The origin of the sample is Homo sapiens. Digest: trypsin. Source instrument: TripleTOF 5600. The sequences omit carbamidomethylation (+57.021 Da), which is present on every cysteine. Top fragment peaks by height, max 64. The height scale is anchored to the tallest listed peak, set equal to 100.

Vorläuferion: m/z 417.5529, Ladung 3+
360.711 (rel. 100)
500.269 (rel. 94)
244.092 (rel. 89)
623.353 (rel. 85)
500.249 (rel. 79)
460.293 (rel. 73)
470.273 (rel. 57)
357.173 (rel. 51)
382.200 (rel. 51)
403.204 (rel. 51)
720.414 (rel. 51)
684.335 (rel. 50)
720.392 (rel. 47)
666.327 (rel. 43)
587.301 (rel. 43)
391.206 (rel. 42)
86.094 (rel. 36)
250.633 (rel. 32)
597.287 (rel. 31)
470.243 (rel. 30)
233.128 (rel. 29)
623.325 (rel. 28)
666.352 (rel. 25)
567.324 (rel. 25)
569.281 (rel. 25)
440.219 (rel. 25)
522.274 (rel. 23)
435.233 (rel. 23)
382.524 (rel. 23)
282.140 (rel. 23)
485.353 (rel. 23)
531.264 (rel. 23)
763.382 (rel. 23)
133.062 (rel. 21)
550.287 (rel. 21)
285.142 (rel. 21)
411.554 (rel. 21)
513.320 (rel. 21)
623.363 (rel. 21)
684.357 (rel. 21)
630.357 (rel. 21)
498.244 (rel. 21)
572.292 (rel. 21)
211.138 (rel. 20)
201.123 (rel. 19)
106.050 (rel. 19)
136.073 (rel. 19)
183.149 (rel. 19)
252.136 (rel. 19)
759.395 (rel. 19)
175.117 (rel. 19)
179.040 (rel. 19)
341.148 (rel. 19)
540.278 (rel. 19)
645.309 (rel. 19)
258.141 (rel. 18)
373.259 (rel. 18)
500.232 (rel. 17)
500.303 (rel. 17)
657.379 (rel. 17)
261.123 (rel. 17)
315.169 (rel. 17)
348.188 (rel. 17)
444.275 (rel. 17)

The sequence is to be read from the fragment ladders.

Precursor neutral mass is 1249.637 Da (m/z 417.5529, charge state 3+).

y ladder, read from the C-terminal end, beginning with water plus a proton (19.018):
y1 175.117: +156.099 = R
y3 403.204: +228.087 = a mass that would fit M + P, or N + N
y4 500.249: +97.045 = P
y5 587.301: +87.052 = S
y6 684.335: +97.034 = P
From: last y ion; to: whole peptide (MH+); difference: 566.31 = an unread stretch

b fragments, read from the N-terminus, starting with one proton (1.007):
b2 244.092: +243.085 = a mass that would fit D + Q, or E + N, or G + W
b3 357.173: +113.081 = L/I
b5 567.324: +210.151 = a mass that would fit L/I + P

Putting the steps together: {243.085}L{210.151}PSP{228.087}R. This is not a full sequence. I and L are not distinguished.

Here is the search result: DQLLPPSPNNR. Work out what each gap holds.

243.085: DQ, 243.086 by calculation
210.151: LP, 210.137 by calculation
228.087: NN, 228.086 by calculation
Its calculated mass is 1249.641 Da, and the precursor gives 1249.637.

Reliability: near certain
Annotation:
m/z 244.09: b2
m/z 500.25: y4
m/z 357.17: b3
m/z 382.20: y7-H2O²⁺
m/z 403.20: y3
m/z 684.34: y6
m/z 666.33: y6-H2O
m/z 587.30: y5
m/z 391.21: y7²⁺
m/z 86.09: immonium L/I
m/z 250.63: y4²⁺
m/z 567.32: b5
m/z 569.28: y5-H2O
m/z 763.38: y7-H2O
m/z 550.29: b5-NH3
m/z 285.14: y5-H2O²⁺
m/z 411.55: parent-H2O³⁺
m/z 175.12: y1